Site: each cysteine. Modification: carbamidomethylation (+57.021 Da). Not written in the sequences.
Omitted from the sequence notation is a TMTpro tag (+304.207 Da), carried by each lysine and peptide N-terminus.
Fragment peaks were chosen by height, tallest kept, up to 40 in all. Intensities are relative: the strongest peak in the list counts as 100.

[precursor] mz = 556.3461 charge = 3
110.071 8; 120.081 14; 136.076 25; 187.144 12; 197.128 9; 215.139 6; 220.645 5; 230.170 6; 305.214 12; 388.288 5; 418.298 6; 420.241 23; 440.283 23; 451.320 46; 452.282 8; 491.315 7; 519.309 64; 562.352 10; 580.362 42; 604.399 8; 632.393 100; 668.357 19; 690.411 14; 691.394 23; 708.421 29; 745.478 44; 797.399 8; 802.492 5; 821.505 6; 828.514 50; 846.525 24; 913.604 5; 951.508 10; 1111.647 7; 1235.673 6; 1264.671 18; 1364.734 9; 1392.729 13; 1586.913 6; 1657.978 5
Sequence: DVILTLQEK (prob. 99%)
PTMs: only the fixed ones
Monoisotopic mass: 1666.0162 Da
Precursor mass error: +0.2 ppm
Intensity explained: 71%
Bonds covered: 8 of 8
From protein: FERM and PDZ domain-containing protein 4 (Frmpd4, A0A8I6ALA6)
Stretches of unproven order: none
Assigned peaks: {"187.144": "internal LT-28", "197.128": "internal LT-18", "215.139": "internal LT", "305.214": "cleaved tag", "420.241": "b1", "451.320": "y1", "491.315": "a2", "519.309": "b2", "562.352": "y2-18", "580.362": "y2", "604.399": "a3", "632.393": "b3", "690.411": "y3-18", "691.394": "y3-17", "708.421": "y3", "745.478": "b4", "821.505": "y4", "828.514": "b5-18", "846.525": "b5"}

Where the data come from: The sample comes from Rattus norvegicus. Conditions of this sample: material: hippocampus; time: aged (70 weeks old at start); tmt mix: ethanol gavage and water gavage rats; fraction: 17. The digestion used trypsin. These spectra were measured on Q Exactive HF.